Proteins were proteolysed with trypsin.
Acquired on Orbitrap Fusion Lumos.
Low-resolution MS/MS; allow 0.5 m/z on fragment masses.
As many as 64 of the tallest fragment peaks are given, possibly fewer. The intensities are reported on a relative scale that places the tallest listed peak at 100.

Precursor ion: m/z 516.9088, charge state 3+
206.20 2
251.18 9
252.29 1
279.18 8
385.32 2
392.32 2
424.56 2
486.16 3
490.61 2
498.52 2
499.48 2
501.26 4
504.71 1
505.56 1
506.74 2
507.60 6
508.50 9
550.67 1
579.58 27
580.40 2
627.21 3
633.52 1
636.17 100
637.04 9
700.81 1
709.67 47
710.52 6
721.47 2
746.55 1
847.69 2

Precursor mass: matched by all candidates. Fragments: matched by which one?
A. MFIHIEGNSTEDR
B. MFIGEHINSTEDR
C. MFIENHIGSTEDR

(B)
Matched b and y fragment ions: 6 for A, 8 for B and 5 for C.

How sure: 0.99
Matched peaks: y11++ (636.17), y12++ (709.67), y10++ (579.58), a2 (251.18), b2 (279.18), y8++ (486.16), y6 (721.47)